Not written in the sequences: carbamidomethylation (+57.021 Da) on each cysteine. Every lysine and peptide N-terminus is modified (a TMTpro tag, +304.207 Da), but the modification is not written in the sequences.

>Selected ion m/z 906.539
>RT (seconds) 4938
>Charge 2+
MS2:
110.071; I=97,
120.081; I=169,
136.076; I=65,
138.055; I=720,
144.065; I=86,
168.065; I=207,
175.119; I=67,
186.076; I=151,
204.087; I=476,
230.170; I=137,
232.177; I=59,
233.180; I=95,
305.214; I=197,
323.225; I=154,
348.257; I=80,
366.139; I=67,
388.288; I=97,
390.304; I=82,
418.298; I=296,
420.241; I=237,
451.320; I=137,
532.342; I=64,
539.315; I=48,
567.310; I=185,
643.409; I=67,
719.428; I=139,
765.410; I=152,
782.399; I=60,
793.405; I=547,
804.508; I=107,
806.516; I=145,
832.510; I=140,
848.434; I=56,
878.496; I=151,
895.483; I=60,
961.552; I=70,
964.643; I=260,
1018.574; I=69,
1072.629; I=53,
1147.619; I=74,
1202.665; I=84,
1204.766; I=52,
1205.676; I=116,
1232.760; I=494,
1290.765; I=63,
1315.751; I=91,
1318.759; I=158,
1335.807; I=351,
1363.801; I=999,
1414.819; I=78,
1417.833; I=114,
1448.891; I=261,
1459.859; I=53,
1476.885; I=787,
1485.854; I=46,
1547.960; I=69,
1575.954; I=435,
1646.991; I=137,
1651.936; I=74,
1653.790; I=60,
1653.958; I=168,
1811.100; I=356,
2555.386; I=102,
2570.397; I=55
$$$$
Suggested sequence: INKPGNMIVAF
Confidence: 0.99
Formula: C71[13C]14H140N16[15N]4O20S
Share of listed intensity explained: 42%
Cleavages seen: 8 of 10
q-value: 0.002
Source protein: Ubiquitin conjugation factor E4 A (Ube4a, Q6P7A2)
Protein positions: 954-964
Taxon: Rattus norvegicus
Peptide ends: one end was not made by the enzyme
Residues whose order the peaks leave open: P4-N6
What each peak is: 1363.801 [b7], 1476.885 [b8], 1232.760 [b6], 1575.954 [b9], 1335.807 [a7], 418.298 [b1], 1448.891 [a8], 964.643 [b3], 305.214 [tag ion], 120.081 [F immonium], 1646.991 [b10], 390.304 [a1], 1547.960 [a9], 532.342 [b2], 848.434 [y8], 1459.859 [b8-NH3], 1204.766 [a6]

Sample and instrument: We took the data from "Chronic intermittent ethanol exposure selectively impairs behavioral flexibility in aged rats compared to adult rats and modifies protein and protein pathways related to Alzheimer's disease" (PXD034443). Sample species: Rattus norvegicus. Recorded for this sample: material: hippocampus; time: aged (70 weeks old at start); tmt mix: ethanol gavage and water gavage rats; fraction: 20. Peptides were produced with trypsin as the protease. Source instrument: Q Exactive HF.